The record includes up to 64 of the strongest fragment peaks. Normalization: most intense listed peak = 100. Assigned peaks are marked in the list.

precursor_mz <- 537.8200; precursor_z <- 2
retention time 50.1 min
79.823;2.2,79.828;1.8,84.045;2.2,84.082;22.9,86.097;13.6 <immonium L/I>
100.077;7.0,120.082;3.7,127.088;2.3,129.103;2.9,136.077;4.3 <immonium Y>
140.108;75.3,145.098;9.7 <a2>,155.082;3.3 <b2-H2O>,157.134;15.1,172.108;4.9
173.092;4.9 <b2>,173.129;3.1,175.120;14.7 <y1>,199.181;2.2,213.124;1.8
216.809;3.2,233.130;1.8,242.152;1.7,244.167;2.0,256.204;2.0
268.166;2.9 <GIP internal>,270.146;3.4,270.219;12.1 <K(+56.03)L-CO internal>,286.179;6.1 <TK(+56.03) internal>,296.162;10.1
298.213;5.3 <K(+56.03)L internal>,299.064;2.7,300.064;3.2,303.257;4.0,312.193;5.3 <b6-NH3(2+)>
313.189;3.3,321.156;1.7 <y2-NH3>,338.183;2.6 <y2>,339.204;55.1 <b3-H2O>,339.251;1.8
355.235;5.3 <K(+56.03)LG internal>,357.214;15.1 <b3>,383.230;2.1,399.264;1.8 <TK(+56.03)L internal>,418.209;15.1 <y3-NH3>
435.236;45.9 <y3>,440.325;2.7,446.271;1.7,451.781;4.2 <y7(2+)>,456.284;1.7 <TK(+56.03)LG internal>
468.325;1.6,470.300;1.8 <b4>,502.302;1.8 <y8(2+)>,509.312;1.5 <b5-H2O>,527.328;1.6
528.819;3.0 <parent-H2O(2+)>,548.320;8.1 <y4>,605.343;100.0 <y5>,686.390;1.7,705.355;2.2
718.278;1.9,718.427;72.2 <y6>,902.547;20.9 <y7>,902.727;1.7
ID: ATK(+56.03)LGIPYR (0.90)
Chemical formula: C50H83N13O13
Intensity explained: 68%
Backbone bonds with an ion: 8 of 8
Source protein: Diphthine methyl ester synthase (DPH5, Q9H2P9)
Residues: 98-106
Stretches of unproven order: none

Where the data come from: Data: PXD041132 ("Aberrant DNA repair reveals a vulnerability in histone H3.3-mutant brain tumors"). The sample derives from Homo sapiens. Sample conditions: strain: U2OS; material: cells (histone gel bands from total extract). The protease used was trypsin. MS/MS on Q Exactive HF, fragmentation by HCD.